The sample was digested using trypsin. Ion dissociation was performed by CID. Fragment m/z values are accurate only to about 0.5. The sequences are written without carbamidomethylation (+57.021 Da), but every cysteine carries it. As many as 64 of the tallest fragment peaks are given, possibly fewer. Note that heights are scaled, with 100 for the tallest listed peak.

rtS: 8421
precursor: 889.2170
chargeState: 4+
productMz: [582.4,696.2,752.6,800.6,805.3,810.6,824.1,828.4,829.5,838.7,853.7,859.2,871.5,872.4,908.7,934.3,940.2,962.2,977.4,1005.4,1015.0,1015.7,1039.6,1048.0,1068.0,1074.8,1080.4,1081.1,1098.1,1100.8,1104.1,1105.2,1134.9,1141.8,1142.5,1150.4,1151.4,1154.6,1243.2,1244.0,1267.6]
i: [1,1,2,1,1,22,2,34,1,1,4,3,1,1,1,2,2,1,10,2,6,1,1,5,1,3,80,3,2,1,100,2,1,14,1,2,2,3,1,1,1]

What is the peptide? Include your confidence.
MIAPVLEELAADYEGK(+8)ADILK(+8)LDVDENPSTAAK(+8)
How sure: near certain

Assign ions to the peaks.
853.7  y24^3
977.4  y27^3
1005.4  y19^2
1015.0  y28^3
1048.0  y29^3
1080.4  y30^3
1104.1  y31^3
1141.8  y32^3
1154.6  y11